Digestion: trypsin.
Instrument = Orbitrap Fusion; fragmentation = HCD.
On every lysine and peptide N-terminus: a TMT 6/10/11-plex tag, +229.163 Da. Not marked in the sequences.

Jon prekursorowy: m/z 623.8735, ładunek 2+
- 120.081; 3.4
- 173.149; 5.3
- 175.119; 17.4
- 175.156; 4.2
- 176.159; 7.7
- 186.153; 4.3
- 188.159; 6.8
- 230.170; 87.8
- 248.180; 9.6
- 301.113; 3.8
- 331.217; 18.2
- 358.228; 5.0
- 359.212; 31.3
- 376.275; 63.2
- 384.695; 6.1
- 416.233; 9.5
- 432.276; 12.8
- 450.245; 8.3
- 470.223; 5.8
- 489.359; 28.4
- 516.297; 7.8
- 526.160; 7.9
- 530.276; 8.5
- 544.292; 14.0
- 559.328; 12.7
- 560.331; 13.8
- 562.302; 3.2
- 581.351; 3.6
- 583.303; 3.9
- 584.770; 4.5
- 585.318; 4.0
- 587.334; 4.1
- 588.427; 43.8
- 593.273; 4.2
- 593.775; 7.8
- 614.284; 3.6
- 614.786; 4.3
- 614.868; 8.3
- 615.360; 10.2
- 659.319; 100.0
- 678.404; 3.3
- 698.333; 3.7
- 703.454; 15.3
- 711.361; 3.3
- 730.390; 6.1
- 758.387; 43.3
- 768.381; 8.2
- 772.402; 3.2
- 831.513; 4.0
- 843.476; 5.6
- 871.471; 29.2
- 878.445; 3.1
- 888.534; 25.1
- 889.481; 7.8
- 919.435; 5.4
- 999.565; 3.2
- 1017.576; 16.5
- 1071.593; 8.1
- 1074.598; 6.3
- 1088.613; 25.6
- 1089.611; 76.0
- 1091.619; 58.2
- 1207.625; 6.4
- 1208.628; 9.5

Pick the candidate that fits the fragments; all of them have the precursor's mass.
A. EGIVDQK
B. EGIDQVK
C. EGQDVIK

EGQDVIK, candidate C. b and y ions matched in the spectrum: 6 for A, 7 for B and 12 for C.

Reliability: firm
Fragment assignments: {"376.275": "y1", "489.359": "y2", "588.427": "y3", "703.454": "y4", "831.513": "y5", "888.534": "y6", "359.212": "b1", "416.233": "b2", "544.292": "b3", "659.319": "b4", "758.387": "b5", "871.471": "b6", "331.217": "a1", "516.297": "a3", "730.390": "a5", "843.476": "a6", "614.868": "precursor-H2O²⁺", "615.360": "precursor-NH3²⁺", "301.113": "internal-GQD", "230.170": "tag ion"}